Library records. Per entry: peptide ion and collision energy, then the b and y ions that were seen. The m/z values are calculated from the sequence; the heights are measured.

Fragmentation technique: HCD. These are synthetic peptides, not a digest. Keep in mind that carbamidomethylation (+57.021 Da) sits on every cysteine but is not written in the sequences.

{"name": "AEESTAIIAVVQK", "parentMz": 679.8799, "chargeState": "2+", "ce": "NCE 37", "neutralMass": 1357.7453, "mz_array": [147.11, 201.09, 275.17, 330.13, 374.24, 417.16, 473.31, 518.21, 544.35, 589.25, 657.43, 702.33, 770.51, 841.55, 942.60, 1029.63, 1158.67], "intensity_array": [12, 100, 28, 18, 46, 3, 27, 2, 41, 4, 41, 2, 24, 17, 9, 9, 5], "annotation": ["y1", "b2", "y2", "b3", "y3", "b4", "y4", "b5", "y5", "b6", "y6", "b7", "y7", "y8", "y9", "y10", "y11"]}

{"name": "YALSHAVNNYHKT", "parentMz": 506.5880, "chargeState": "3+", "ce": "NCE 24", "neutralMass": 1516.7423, "mz_array": [120.07, 235.11, 248.16, 274.64, 286.64, 322.16, 331.67, 348.19, 371.70, 385.22, 388.69, 428.72, 435.22, 438.22, 473.74, 485.74, 542.27, 548.28, 572.28, 585.79, 635.80, 642.33, 643.32, 662.33, 677.85, 699.85, 776.37, 875.44, 946.47, 970.47], "intensity_array": [4, 67, 13, 1, 4, 6, 2, 4, 2, 8, 3, 2, 1, 2, 5, 2, 19, 3, 2, 32, 2, 100, 15, 3, 56, 4, 5, 3, 3, 2], "annotation": ["y1", "b2", "y2", "y4++", "b5++", "b6++", "y5++", "b3", "b7++", "y3", "y6++", "b8++", "b4", "y7++", "y8++", "b9++", "y9++", "y4", "b5", "y10++", "b11++", "y11++", "b6", "y5", "y12++", "b12++", "y6", "y7", "y8", "b9"]}

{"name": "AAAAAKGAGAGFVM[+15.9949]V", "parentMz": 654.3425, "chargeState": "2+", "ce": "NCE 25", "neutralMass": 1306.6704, "mz_array": [143.08, 214.12, 265.12, 285.16, 356.19, 364.19, 399.22, 472.75, 484.29, 511.26, 522.29, 541.31, 547.79, 568.28, 583.31, 595.80, 612.35, 639.32, 669.37, 696.34, 740.40, 797.43, 824.40, 944.49, 952.49, 1023.53, 1043.56, 1094.57, 1165.60], "intensity_array": [6, 12, 100, 12, 13, 25, 2, 22, 4, 3, 32, 3, 2, 5, 3, 24, 16, 3, 5, 8, 10, 11, 5, 35, 6, 7, 51, 4, 2], "annotation": ["b2", "b3", "y2", "b4", "b5", "y3", "b11++", "b12++", "b6", "y4", "b13++", "b7", "y12++", "y5", "y13++", "b14++", "b8", "y6", "b9", "y7", "b10", "b11", "y9", "b12", "y10", "y11", "b13", "y12", "y13"]}

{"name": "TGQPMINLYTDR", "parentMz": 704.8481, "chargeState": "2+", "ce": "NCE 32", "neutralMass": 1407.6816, "mz_array": [159.08, 175.12, 287.14, 290.15, 391.19, 515.23, 554.26, 561.78, 667.34, 781.38, 894.47, 1025.51, 1122.56], "intensity_array": [11, 8, 11, 1, 5, 2, 11, 24, 6, 26, 22, 13, 100], "annotation": ["b2", "y1", "b3", "y2", "y3", "b5", "y4", "y9++", "y5", "y6", "y7", "y8", "y9"]}

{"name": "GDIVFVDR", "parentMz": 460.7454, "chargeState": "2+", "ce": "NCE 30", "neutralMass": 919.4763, "mz_array": [173.06, 175.12, 286.14, 290.15, 385.21, 389.21, 536.28, 635.35, 748.44], "intensity_array": [5, 22, 29, 4, 3, 17, 100, 66, 6], "annotation": ["b2", "y1", "b3", "y2", "b4", "y3", "y4", "y5", "y6"]}

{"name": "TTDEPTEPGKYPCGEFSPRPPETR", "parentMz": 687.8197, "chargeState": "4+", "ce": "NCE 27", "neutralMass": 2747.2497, "mz_array": [175.12, 203.10, 276.17, 318.13, 447.17, 510.58, 543.79, 544.22, 564.93, 599.31, 626.64, 636.82, 658.99, 702.00, 716.84, 735.68, 765.36, 768.04, 774.32, 811.05, 846.89, 849.39, 883.07, 910.94, 939.45, 987.98, 1052.50, 1103.02, 1219.55], "intensity_array": [3, 28, 21, 17, 15, 12, 8, 1, 4, 1, 4, 4, 50, 6, 7, 8, 44, 100, 3, 8, 13, 64, 8, 1, 4, 34, 2, 1, 2], "annotation": ["y1", "b2", "y2", "b3", "b4", "y13+++", "y9++", "b5", "y14+++", "y5", "y16+++", "y11++", "y17+++", "y18+++", "y12++", "y19+++", "y13++", "y20+++", "b7", "y21+++", "y14++", "y22+++", "y23+++", "y15++", "y16++", "y17++", "y18++", "y19++", "b11"]}

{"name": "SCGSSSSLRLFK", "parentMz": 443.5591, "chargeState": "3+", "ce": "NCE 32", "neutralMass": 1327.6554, "mz_array": [147.11, 248.07, 294.18, 305.09, 338.73, 382.24, 392.12, 407.27, 425.76, 469.28, 512.79, 541.30, 563.37, 621.32, 676.45, 763.48, 850.51, 937.55, 1024.58, 1081.60], "intensity_array": [56, 35, 19, 11, 3, 8, 2, 4, 35, 65, 46, 100, 16, 20, 22, 53, 58, 39, 4, 3], "annotation": ["y1", "b2", "y2", "b3", "y5++", "y6++", "b4", "y3", "y7++", "y8++", "y9++", "y10++", "y4", "y11++", "y5", "y6", "y7", "y8", "y9", "y10"]}

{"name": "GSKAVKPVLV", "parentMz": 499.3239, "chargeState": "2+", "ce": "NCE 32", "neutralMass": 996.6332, "mz_array": [118.09, 145.06, 231.17, 273.16, 330.24, 334.71, 344.19, 384.24, 427.29, 440.78, 443.26, 470.81, 555.39, 571.36, 654.45, 668.41, 725.49, 767.48, 853.59, 880.56], "intensity_array": [19, 7, 58, 12, 1, 9, 45, 17, 100, 18, 60, 2, 25, 22, 23, 4, 38, 37, 5, 18], "annotation": ["y1", "b2", "y2", "b3", "y3", "b7++", "b4", "b8++", "y4", "b9++", "b5", "y9++", "y5", "b6", "y6", "b7", "y7", "b8", "y8", "b9"]}

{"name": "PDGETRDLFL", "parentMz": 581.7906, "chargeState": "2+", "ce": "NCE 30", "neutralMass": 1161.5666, "mz_array": [132.10, 213.09, 270.11, 279.17, 328.65, 386.17, 399.15, 442.71, 516.24, 656.30, 663.38, 764.43, 771.33, 884.41, 893.47, 950.49, 1031.48, 1065.52], "intensity_array": [23, 53, 14, 42, 3, 48, 12, 71, 45, 5, 5, 33, 20, 53, 8, 90, 26, 100], "annotation": ["y1", "b2", "b3", "y2", "b6++", "b7++", "b4", "b8++", "b9++", "b6", "y5", "y6", "b7", "b8", "y7", "y8", "b9", "y9"]}

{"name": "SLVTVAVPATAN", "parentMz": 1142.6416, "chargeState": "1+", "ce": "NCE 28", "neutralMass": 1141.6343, "mz_array": [133.06, 201.12, 300.19, 305.15, 401.24, 473.24, 500.31, 571.34, 572.30, 643.34, 670.41], "intensity_array": [1, 3, 4, 4, 4, 100, 7, 35, 11, 2, 10], "annotation": ["y1", "b2", "b3", "y3", "b4", "y5", "b5", "b6", "y6", "y7", "b7"]}

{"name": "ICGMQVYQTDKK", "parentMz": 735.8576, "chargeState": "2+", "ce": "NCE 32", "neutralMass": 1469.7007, "mz_array": [147.11, 274.12, 275.21, 331.14, 390.23, 462.18, 491.28, 505.27, 570.79, 590.24, 599.30, 619.34, 679.32, 689.31, 782.40, 852.37, 881.47, 980.43, 1009.53, 1140.57, 1196.51, 1197.59, 1357.62], "intensity_array": [10, 40, 36, 52, 13, 6, 30, 2, 4, 6, 8, 20, 55, 6, 75, 2, 48, 1, 38, 18, 1, 100, 19], "annotation": ["y1", "b2", "y2", "b3", "y3", "b4", "y4", "y8++", "y9++", "b5", "y10++", "y5", "y11++", "b6", "y6", "b7", "y7", "b8", "y8", "y9", "b10", "y10", "y11"]}